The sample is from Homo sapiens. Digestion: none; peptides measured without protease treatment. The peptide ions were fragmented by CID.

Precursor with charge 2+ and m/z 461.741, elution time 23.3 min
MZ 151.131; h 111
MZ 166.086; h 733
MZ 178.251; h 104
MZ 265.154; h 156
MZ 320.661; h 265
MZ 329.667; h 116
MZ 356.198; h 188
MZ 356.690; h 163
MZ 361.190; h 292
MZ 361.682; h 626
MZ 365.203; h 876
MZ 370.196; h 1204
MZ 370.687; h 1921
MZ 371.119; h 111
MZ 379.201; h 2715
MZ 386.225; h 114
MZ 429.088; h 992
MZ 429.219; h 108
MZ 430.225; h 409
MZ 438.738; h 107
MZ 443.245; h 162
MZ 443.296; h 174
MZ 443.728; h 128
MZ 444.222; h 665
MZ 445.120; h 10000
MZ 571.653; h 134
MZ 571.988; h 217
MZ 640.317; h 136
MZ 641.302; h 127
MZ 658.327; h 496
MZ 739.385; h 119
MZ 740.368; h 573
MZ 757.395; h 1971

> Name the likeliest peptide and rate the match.
QRATSNVF
Assignment confidence: firm, 99%
Next best: -

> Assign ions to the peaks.
166.09 y(1), 265.15 y(2), 379.20 y(3), 658.33 b(6), 329.67 b(6)^2, 757.40 b(7), 361.19 y(3)-H2O, 640.32 b(6)-H2O, 641.30 b(6)-NH3, 320.66 b(6)-H2O^2, 739.39 b(7)-H2O, 740.37 b(7)-NH3, 370.20 b(7)-H2O^2, 370.69 b(7)-NH3^2

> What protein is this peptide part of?
Myosin regulatory light polypeptide 9 (MYL9, P24844), residues 16 to 23 (other genes whose proteins hold it: 2).

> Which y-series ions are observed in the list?
y1, y2 and y3.